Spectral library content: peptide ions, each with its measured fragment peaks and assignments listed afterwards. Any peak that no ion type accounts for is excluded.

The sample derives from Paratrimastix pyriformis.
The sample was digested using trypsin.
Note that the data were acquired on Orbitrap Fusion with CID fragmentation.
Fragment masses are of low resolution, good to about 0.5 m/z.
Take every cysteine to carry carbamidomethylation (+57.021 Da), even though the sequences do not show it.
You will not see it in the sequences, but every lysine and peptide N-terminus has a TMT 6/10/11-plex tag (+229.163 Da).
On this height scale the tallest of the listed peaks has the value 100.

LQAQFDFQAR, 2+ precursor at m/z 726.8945
<pre>
315.32 <6%> a1
343.33 <12%> b1
443.38 <2%> a2
471.35 <16%> b2
504.24 <3%> y4-NH3
514.35 <3%> a3
521.28 <84%> y4
522.36 <6%> y4 13C
542.32 <9%> b3
636.31 <4%> y5
670.46 <16%> b4
718.17 <16%> prec-H2O 2+
783.51 <6%> y6
817.47 <8%> b5
911.56 <9%> y7
915.53 <3%> b6-NH3
932.63 <100%> b6
982.65 <18%> y8
1079.62 <7%> b7
1092.54 <3%> y9-H2O
1093.66 <7%> y9-NH3
1110.74 <22%> y9
1207.75 <7%> b8
1208.68 <1%> b8 13C
1278.74 <8%> b9
</pre>
Confidence: 99%

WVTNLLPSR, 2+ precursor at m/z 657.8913
<pre>
342.28 <29%> y3-NH3
359.30 <27%> y3
388.22 <16%> a1
416.29 <45%> b1
417.11 <3%> b1 13C
455.31 <3%> y4-NH3
472.27 <16%> y4
487.26 <5%> a2
515.36 <27%> b2
585.34 <6%> y5
616.29 <11%> b3
649.02 <92%> prec-H2O 2+
682.30 <4%> y6-NH3
699.46 <11%> y6
702.43 <3%> a4
712.33 <3%> b4-H2O
730.40 <30%> b4
731.54 <3%> b4 13C
800.41 <49%> y7
801.61 <4%> y7 13C
815.50 <7%> a5
843.47 <68%> b5
899.56 <80%> y8
900.74 <5%> y8 13C
928.57 <5%> a6
956.50 <100%> b6
957.41 <22%> b6 13C
1140.78 <13%> b8
</pre>
Confidence: 99%